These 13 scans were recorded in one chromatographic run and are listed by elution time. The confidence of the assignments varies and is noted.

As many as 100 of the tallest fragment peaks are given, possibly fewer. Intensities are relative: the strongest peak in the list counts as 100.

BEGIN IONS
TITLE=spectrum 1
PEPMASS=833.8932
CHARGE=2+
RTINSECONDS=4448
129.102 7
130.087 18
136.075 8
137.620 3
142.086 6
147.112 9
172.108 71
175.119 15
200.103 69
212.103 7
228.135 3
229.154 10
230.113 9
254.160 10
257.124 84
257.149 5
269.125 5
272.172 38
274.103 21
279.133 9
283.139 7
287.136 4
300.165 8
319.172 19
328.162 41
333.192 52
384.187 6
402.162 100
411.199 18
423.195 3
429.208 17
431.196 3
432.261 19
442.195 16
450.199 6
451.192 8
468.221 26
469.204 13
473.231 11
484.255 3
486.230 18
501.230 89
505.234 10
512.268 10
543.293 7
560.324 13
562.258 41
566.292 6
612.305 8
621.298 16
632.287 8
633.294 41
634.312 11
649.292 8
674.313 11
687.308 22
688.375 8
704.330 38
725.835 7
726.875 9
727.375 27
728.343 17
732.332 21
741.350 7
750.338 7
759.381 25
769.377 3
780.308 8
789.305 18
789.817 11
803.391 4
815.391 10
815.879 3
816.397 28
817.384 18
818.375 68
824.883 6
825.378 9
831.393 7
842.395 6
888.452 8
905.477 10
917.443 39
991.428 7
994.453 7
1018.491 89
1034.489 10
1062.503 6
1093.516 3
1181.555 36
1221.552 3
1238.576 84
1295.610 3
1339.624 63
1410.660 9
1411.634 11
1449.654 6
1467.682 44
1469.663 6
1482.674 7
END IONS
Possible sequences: {"(+57.02)-AAGATGYTVNAAGGEGSR": "65%"}
Peak assignments: 1018.491 [y11]; 257.124 [b3]; 1238.576 [y13]; 172.108 [a2]; 200.103 [b2]; 818.375 [y9]; 1339.624 [y14]; 1467.682 [y16]; 562.258 [y6]; 328.162 [b4]; 633.294 [y7]; 917.443 [y10]; 704.330 [y8]; 1181.555 [y12]; 468.221 [b6-H2O]; 687.308 [y8-NH3]; 732.332 [b8-H2O]; 274.103 [internal-EGS]; 319.172 [y3]; 486.230 [b6]; 411.199 [b5-H2O]; 429.208 [b5]; 621.298 [a7]; 175.119 [y1]; 1034.489 [b11]; 505.234 [y5]; 230.113 [internal-GAT]; 825.378 [p-NH3++]; 1410.660 [y15]; 649.292 [b7]; 136.075 [Imm-Y]; 300.165 [a4]; 725.835 [y16-NH3++]; 831.393 [b9-H2O]; 750.338 [b8]; 212.103 [internal-GAT-H2O]; 824.883 [p-H2O++]; 287.136 [internal-GATG]; 1221.552 [y13-NH3]

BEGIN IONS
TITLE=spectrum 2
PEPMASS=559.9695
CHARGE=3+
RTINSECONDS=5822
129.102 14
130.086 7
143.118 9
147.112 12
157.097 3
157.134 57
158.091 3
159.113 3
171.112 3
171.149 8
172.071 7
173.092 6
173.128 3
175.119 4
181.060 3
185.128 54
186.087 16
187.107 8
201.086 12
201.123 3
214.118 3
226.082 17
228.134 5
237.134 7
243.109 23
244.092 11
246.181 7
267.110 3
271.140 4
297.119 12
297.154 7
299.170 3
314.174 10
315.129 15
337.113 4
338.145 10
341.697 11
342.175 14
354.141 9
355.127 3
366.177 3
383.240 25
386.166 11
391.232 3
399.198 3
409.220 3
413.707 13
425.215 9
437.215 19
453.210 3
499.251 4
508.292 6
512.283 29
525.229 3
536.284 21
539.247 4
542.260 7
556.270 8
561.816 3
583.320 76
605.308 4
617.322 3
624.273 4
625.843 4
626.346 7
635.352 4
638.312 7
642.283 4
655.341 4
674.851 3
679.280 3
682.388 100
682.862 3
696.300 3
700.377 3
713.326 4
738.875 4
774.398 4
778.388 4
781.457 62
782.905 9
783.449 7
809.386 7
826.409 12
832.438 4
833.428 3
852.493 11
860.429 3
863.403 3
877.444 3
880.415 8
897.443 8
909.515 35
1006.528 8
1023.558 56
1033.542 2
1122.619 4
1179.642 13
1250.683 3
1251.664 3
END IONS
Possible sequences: unassigned

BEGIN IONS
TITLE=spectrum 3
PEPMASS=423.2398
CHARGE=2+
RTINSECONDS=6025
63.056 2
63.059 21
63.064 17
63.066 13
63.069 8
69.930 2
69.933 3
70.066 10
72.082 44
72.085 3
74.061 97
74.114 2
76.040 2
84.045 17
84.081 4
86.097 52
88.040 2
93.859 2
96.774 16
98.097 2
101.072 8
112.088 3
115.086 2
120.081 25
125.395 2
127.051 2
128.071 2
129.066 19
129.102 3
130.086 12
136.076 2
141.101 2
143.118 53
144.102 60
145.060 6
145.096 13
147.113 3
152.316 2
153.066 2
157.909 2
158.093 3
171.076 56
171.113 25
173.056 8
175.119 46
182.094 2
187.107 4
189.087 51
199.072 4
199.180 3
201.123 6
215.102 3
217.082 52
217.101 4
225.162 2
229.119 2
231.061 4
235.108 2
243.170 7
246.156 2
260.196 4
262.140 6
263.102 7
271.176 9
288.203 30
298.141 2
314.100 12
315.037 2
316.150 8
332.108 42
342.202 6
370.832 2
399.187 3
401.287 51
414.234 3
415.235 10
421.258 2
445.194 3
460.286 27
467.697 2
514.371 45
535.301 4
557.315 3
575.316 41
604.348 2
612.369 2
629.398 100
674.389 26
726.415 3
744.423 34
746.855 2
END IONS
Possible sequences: {"SEDLLLR": "98%"}
Formula: C36H64N10O13; Mass error: -0.5 ppm; Explained intensity: 40%
Peak assignments: 629.398 [y5]; 86.097 [Imm-L/I]; 217.082 [b2]; 401.287 [y3]; 189.087 [a2]; 175.119 [y1]; 514.371 [y4]; 332.108 [b3]; 288.203 [y2]; 84.045 [Imm-E-H2O]; 314.100 [b3-H2O]; 271.176 [y2-NH3]; 342.202 [internal-DLL]; 199.072 [b2-H2O]; 445.194 [b4]; 158.093 [y1-NH3]; 414.234 [p-H2O++]; 112.088 [Imm-R-NH3]; 612.369 [y5-NH3]; 88.040 [Imm-D]

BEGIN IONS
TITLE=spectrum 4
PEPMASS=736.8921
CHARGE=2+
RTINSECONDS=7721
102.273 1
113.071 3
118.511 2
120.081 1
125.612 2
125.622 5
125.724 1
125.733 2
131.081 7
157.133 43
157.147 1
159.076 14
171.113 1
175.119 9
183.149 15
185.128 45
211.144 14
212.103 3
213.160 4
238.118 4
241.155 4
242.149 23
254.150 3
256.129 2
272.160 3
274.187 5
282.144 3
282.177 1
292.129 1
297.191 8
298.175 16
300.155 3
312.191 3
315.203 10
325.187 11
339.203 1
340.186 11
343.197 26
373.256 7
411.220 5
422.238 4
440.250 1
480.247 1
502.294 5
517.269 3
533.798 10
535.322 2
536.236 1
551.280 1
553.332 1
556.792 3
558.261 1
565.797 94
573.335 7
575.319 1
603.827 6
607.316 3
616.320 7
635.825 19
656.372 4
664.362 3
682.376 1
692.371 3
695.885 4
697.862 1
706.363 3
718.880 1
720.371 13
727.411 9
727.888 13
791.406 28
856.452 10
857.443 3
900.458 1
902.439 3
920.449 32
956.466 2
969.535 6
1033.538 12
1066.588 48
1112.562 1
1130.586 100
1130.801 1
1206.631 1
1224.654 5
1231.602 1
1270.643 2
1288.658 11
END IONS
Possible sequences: no confident match

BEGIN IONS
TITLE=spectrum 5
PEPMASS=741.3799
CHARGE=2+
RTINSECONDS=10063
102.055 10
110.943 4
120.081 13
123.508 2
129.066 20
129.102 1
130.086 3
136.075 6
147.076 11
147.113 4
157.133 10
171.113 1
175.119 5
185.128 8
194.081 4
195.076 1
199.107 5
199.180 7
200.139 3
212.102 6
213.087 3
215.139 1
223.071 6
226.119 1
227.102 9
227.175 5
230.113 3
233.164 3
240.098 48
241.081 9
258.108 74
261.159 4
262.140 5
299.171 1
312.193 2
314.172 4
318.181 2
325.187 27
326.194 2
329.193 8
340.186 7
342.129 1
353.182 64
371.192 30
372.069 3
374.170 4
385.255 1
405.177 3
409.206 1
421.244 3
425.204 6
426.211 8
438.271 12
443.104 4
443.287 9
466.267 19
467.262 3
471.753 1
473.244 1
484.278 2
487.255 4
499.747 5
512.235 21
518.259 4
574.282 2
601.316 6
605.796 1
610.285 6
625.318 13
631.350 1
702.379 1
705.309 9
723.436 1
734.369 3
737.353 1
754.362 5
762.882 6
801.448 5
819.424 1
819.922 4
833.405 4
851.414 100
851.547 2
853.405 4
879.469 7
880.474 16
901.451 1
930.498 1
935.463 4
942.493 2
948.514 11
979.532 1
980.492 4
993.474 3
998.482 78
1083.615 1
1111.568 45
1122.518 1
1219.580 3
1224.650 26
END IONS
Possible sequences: unidentified

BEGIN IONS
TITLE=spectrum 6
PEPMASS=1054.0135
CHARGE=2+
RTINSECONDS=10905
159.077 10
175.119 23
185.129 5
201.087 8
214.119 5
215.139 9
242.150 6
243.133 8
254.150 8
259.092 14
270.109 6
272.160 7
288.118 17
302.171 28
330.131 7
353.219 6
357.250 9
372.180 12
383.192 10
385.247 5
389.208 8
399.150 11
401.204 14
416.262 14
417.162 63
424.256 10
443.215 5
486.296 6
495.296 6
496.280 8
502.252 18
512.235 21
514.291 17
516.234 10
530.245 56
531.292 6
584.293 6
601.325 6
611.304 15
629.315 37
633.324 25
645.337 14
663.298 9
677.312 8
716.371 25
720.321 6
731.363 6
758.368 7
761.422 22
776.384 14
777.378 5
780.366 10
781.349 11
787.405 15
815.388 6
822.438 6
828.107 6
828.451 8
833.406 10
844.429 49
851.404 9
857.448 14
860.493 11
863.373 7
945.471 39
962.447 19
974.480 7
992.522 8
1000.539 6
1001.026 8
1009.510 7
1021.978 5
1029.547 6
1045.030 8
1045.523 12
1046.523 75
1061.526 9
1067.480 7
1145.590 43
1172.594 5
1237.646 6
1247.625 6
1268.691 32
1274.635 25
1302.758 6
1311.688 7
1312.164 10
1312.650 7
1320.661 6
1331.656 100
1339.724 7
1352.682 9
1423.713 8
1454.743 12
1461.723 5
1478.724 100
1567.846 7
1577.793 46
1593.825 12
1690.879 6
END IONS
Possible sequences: no reliable match

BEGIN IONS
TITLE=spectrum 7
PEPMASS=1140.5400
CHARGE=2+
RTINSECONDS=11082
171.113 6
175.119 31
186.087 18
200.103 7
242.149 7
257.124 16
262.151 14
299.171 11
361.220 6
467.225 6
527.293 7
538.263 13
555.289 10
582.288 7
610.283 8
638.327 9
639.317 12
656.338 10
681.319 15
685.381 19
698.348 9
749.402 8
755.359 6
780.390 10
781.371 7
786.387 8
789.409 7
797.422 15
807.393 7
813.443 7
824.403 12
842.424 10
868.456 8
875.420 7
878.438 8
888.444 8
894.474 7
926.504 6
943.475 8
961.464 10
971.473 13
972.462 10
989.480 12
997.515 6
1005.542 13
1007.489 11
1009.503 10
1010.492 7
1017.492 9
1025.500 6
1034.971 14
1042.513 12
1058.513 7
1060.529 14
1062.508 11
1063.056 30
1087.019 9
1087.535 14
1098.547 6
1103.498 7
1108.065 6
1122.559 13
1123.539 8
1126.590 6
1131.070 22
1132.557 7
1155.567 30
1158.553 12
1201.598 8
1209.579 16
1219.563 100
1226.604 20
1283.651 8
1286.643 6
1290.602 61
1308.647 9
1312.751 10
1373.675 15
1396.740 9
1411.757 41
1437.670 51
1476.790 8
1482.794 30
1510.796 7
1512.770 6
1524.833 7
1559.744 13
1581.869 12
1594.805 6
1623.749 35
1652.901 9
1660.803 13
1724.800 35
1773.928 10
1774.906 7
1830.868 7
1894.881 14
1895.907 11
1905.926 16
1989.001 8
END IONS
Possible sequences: {"GQAQGLTWFAPDEEQM(+15.99)LVSR via the M+1 peak": "99%"}
Formula: C99H151N27O33S; Explained intensity: 51%
Peak assignments: 1219.563 [y10]; 1290.602 [y11]; 1437.670 [y12]; 1724.800 [y14]; 1623.749 [y13]; 175.119 [y1]; 1155.567 [y10-CH4SO]; 1226.604 [y11-CH4SO]; 186.087 [b2]; 257.124 [b3]; 1373.675 [y12-CH4SO]; 262.151 [y2]; 1060.529 [b10]; 1894.881 [y16]; 971.473 [b9-H2O]; 1660.803 [y14-CH4SO]; 538.263 [b6-NH3]; 1559.744 [y13-CH4SO]; 639.317 [b7-NH3]; 989.480 [b9]; 1042.513 [b10-H2O]; 824.403 [b8-H2O]; 1007.489 [y8]; 299.171 [internal-QGL]; 842.424 [b8]; 656.338 [b7]; 555.289 [b6]; 972.462 [b9-NH3]; 638.327 [b7-H2O]; 610.283 [y10++]; 749.402 [y6]; 878.438 [y7]; 1058.513 [y9-CH4SO]; 527.293 [a6]; 200.103 [internal-QA]; 171.113 [internal-GL]; 361.220 [y3]

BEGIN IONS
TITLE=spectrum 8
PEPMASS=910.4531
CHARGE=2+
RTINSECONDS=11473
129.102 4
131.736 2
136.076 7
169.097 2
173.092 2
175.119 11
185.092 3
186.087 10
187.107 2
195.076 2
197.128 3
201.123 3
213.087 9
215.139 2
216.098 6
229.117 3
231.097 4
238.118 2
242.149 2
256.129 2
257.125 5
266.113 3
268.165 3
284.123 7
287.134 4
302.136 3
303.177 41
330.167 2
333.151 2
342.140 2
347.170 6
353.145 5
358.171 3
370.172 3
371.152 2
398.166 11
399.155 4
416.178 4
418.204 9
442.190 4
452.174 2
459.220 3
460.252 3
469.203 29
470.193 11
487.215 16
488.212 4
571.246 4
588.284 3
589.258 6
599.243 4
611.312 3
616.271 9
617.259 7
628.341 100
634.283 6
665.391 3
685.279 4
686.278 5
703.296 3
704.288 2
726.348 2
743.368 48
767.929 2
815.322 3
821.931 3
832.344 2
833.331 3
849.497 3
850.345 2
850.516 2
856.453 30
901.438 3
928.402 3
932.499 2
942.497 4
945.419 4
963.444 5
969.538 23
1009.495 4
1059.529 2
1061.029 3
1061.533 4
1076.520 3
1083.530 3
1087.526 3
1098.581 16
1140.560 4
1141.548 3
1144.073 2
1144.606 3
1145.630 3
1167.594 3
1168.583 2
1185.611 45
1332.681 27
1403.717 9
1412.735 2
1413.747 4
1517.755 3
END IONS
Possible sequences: {"ETANAFSELIDPIDQR via the M+1 peak": "50%", "ETANAFSELIDPLDQR via the M+1 peak": "50%"}
The I/L forms fit the peaks equally well.
Peak assignments (top candidate): 628.341 [y5]; 743.368 [y6]; 1185.611 [y10]; 303.177 [y2]; 856.453 [y7]; 469.203 [b5-H2O]; 1332.681 [y11]; 969.538 [y8]; 1098.581 [y9]; 487.215 [b5]; 175.119 [y1]; 398.166 [b4-H2O]; 186.087 [internal-AN]; 616.271 [b6-H2O]; 213.087 [b2-H2O]; 418.204 [y3]; 1403.717 [y12]; 617.259 [b6-NH3]; 284.123 [b3-H2O]; 634.283 [b6]; 257.125 [internal-ANA]; 963.444 [b9]; 416.178 [b4]; 399.155 [b4-NH3]; 231.097 [b2]; 287.134 [internal-TAN]; 1517.755 [y13]; 358.171 [internal-TANA]; 201.123 [internal-ID-CO]; 229.117 [internal-ID]; 611.312 [y5-NH3]; 302.136 [b3]; 1167.594 [y10-H2O]; 833.331 [b8-NH3]; 901.438 [p-NH3++]; 459.220 [a5]; 1076.520 [b10]; 832.344 [b8-H2O]; 704.288 [b7-NH3]; 173.092 [internal-TA]; 330.167 [internal-SEL]; 1168.583 [y10-NH3]; 726.348 [y6-NH3]

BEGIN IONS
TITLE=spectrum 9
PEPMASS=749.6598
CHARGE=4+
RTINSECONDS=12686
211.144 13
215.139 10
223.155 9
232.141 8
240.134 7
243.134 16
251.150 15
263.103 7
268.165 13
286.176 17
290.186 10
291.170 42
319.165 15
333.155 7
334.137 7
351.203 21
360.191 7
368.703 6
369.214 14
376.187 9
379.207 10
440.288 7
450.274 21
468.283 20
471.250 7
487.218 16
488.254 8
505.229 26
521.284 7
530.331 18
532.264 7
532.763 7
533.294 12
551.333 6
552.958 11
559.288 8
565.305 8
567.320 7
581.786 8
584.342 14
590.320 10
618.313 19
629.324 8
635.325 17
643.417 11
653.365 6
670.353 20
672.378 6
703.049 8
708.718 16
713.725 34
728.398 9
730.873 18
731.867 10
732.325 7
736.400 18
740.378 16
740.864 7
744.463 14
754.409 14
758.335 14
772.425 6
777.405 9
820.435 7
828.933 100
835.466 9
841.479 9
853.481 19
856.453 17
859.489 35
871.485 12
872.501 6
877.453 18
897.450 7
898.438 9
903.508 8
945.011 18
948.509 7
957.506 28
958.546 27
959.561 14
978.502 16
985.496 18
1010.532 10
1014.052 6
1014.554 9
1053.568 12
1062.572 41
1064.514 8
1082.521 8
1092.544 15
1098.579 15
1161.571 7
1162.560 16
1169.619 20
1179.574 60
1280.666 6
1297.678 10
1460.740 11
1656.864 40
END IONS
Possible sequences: {"TAIINASTVPIGTVPVYQALESVHGSIEK via the M+1 peak": "99%"}
Formula: C134H220N34O43; Explained intensity: 39%
Peak assignments: 828.933 [y15++]; 1062.572 [y20++]; 1656.864 [y15]; 957.506 [y18++]; 1169.619 [y11]; 468.283 [internal-PIGTV]; 670.353 [y6]; 853.481 [b9-H2O]; 730.873 [y13++]; 985.496 [y9]; 856.453 [y8]; 286.176 [b3]; 708.718 [y20+++]; 1098.579 [y10]; 369.214 [internal-PIGT]; 584.342 [b6]; 754.409 [b8-H2O]; 268.165 [b3-H2O]; 533.294 [y5]; 1053.568 [y20-H2O++]; 871.485 [b9]; 552.958 [y15+++]; 1460.740 [y13]; 1297.678 [y12]; 1014.554 [y19++ iso1]; 488.254 [internal-PVYQ]; 559.288 [internal-PVYQA]; 360.191 [internal-PVY]; 567.320 [b6-NH3]; 772.425 [b8]; 1014.052 [y19++]; 653.365 [b7-H2O]

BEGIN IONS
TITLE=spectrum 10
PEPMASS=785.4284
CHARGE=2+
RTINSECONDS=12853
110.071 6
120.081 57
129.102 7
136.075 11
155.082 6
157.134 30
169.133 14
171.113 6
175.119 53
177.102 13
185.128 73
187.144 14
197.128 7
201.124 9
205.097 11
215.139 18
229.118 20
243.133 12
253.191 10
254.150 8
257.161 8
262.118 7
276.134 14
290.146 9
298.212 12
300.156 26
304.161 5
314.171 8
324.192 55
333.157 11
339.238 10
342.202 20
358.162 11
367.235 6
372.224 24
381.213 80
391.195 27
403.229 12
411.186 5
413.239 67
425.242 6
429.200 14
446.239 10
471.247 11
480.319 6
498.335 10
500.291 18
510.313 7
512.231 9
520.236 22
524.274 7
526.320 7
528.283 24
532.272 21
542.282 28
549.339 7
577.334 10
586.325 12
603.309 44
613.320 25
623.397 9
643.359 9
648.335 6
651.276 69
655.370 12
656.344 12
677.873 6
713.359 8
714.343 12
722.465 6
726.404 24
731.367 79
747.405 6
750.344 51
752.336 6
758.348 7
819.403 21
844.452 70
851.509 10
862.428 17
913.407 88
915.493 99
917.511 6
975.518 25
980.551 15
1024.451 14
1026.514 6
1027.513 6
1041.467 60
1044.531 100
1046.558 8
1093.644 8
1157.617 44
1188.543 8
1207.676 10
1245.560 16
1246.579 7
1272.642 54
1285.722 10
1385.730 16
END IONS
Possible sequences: unknown

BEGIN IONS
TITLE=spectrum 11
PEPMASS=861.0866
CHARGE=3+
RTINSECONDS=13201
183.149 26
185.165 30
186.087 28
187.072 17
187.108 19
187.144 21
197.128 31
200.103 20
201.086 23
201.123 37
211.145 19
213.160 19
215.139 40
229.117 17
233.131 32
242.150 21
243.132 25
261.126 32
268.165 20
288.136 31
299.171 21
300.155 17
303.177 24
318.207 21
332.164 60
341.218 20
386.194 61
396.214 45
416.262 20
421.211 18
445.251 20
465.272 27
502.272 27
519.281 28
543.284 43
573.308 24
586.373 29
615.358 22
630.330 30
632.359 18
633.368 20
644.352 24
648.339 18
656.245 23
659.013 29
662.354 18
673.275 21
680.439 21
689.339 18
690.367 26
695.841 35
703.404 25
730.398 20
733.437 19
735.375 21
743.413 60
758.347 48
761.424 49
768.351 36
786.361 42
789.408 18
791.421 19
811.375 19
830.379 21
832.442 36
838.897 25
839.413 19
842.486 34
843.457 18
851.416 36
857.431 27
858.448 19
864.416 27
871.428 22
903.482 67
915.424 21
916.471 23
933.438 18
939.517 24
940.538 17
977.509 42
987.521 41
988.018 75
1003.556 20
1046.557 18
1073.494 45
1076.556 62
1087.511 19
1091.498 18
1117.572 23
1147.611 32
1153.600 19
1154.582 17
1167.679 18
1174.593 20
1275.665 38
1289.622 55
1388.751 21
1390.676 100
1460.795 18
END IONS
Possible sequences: {"QTGGDDVLFGTVTN(+0.98)GDVAEAIEAATK via the M+1 peak": "90%"}
Formula: C109H174N28O44; Explained intensity: 24%
Peak assignments: 1390.676 [y14]; 903.482 [y9]; 1289.622 [y13]; 1073.494 [b11-H2O]; 786.361 [b8]; 832.442 [y8]; 768.351 [b8-H2O]; 695.841 [y14++]; 519.281 [y5]; 703.404 [y7]; 656.245 [b7-NH3]; 1117.572 [y11]; 673.275 [b7]; 915.424 [b9-H2O]; 1174.593 [y12]; 633.368 [y6 iso1]; 187.108 [y4-NH3++]; 1091.498 [b11]; 933.438 [b9]; 632.359 [y6]; 300.155 [internal-VAE]

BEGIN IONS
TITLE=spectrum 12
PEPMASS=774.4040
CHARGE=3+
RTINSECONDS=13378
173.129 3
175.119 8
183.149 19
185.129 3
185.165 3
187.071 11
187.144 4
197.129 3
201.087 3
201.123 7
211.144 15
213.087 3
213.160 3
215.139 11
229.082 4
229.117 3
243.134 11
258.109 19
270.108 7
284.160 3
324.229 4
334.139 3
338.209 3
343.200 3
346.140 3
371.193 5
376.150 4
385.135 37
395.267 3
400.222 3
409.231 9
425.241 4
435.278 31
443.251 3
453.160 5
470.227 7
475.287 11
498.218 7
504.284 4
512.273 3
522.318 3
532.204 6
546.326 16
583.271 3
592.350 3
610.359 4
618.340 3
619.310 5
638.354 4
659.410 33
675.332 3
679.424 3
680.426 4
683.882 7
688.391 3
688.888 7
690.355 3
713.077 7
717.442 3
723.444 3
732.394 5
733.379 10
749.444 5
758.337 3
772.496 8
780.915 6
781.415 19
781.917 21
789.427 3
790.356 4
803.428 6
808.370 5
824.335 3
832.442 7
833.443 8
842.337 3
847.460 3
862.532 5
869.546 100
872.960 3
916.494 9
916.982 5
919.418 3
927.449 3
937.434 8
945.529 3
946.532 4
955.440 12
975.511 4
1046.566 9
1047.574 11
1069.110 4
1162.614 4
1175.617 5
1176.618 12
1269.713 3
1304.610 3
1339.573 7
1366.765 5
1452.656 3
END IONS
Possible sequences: not identified

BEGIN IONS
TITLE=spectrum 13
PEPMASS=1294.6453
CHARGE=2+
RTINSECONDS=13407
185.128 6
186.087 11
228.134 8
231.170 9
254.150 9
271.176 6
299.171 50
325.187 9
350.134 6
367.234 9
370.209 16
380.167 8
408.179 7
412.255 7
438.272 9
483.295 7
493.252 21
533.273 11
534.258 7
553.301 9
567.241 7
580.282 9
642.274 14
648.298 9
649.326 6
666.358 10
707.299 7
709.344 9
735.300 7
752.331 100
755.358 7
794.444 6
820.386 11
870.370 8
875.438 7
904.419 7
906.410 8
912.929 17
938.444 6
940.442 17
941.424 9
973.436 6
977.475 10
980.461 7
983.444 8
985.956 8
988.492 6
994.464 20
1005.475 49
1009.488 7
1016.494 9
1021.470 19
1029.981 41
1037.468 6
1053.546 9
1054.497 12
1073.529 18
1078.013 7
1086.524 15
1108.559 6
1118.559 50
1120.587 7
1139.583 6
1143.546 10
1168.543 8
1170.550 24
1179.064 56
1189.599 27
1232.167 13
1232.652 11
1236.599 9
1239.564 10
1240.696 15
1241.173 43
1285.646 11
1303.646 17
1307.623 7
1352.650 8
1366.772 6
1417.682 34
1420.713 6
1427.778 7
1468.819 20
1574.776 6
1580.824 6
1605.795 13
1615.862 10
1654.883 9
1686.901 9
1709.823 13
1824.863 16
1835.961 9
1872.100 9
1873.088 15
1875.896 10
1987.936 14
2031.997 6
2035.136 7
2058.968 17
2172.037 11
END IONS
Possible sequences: {"ANHGISGDPGVIANNYIDYAIN(+0.98)ALI via the M+2 peak": "75%", "ANHGISGDPGVIANNYIDYAINALI via the M+3 peak": "15%"}
A deamidated peptide is hard to tell from a heavier isotope of the unmodified one.
Peak assignments (top candidate): 752.331 [b8]; 299.171 [internal-IAN]; 1118.559 [b12]; 1005.475 [b11]; 1417.682 [b15]; 1189.599 [b13]; 493.252 [b5]; 1303.646 [b14]; 186.087 [b2]; 977.475 [a11]; 580.282 [b6]; 254.150 [internal-PGV]; 367.234 [internal-PGVI]; 438.272 [internal-PGVIA]; 709.344 [b15++]; 380.167 [b4]; 906.410 [b10]; 735.300 [b8-NH3]; 350.134 [internal-DYA]

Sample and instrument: Sample details: organism: Synechococcus; treatment: cyanophage infection. The peptides come from proteins digested with trypsin. The measurements used Q Exactive as the mass spectrometer and HCD for fragmentation.